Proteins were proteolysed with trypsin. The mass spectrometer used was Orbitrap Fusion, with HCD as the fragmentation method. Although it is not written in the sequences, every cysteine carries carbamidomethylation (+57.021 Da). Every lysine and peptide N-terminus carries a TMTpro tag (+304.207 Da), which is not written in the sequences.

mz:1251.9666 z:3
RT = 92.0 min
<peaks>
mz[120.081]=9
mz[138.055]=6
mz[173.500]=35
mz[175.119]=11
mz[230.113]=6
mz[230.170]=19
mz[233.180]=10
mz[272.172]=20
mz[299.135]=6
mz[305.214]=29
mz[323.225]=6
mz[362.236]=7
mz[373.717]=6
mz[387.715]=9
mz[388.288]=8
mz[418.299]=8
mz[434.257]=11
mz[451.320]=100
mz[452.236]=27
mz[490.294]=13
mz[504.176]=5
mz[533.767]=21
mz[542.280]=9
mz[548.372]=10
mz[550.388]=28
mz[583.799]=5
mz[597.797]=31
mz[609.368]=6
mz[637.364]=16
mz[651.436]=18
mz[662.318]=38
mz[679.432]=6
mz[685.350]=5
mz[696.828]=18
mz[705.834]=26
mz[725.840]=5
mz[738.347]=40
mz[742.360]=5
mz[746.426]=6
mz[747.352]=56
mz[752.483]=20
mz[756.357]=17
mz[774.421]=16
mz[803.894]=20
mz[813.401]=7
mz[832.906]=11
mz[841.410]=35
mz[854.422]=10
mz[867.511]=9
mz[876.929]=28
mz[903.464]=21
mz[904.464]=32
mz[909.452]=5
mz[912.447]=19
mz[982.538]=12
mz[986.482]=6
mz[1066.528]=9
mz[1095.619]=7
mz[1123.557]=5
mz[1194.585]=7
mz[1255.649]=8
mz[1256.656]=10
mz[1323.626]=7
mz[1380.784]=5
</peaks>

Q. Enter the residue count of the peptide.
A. 28 residues in total.

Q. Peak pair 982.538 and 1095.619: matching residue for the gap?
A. The gap amounts to 113.081; the matching residue is leucine or isoleucine (L/I) at residue mass 113.084.

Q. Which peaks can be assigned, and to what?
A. 120.08 F immonium, 230.11 int. TQ, 305.21 cleaved tag, 362.24 b1, 387.72 b4^2+, 434.26 y5^2+, 451.32 y1, 452.24 b5^2+, 490.29 b2, 504.18 int. CLDD, 533.77 b6^2+, 550.39 y2, 597.80 b7^2+, 609.37 a3, 637.36 b3, 651.44 y3, 662.32 b8^2+, 696.83 b9-H2O^2+, 705.83 b9^2+, 746.43 a4, 747.35 b10-H2O^2+, 752.48 y4, 756.36 b10^2+, 774.42 b4, 803.89 b11-H2O^2+, 841.41 b12^2+, 867.51 y5, 876.93 b13^2+, 903.46 b5, 912.45 b14^2+, 982.54 y6, 1066.53 b6, 1095.62 y7, 1194.59 b7, 1255.65 y8, 1256.66 y8 M+1, 1323.63 b8

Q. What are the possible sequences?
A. GQFHEYQESTIGAAFLTQSVCLDDTTVK [0.99]

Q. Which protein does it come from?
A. small monomeric GTPase (Rab5b, F7F3T1), residues 43 to 70; it is shared, with other genes numbering 1.

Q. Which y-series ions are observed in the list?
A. y1, y2, y3, y4, y5, y6, y7 and y8.

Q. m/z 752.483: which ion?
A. The peak at m/z 752.483 belongs to y4, i.e. the last 4 residues (TTVK), charge 1+.